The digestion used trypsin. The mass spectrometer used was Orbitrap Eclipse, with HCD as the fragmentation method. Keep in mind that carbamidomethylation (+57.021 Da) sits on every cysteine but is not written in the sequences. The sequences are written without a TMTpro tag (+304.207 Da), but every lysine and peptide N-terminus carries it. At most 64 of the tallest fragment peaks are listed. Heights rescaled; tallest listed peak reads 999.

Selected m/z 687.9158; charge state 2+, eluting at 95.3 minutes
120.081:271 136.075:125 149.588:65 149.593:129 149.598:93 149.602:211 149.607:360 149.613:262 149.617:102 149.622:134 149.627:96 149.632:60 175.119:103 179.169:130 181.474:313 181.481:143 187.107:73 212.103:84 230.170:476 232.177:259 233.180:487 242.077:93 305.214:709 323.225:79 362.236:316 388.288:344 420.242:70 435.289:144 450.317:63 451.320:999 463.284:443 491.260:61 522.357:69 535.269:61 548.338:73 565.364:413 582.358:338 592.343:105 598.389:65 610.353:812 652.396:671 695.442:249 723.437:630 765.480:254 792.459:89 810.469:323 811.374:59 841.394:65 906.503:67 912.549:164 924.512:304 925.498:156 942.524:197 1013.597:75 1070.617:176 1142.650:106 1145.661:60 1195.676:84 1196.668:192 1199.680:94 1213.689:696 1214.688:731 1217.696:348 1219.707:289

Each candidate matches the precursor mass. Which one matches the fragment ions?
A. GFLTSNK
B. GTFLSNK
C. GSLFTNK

B fits best. Matched b and y ion counts: 8 for A, 12 for B and 6 for C.

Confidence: 0.99
Marked peaks:
| m/z | ion |
|---|---|
| 451.32 | y1 |
| 610.35 | b3 |
| 305.21 | cleaved tag |
| 652.40 | y3 |
| 723.44 | b4 |
| 463.28 | b2 |
| 565.36 | y2 |
| 582.36 | a3 |
| 810.47 | b5 |
| 362.24 | b1 |
| 924.51 | b6 |
| 120.08 | imm F |
| 765.48 | y4 |
| 695.44 | a4 |
| 912.55 | y5 |
| 435.29 | a2 |
| 592.34 | b3-H2O |
| 792.46 | b5-H2O |
| 1013.60 | y6 |
| 548.34 | y2-NH3 |
| 906.50 | b6-H2O |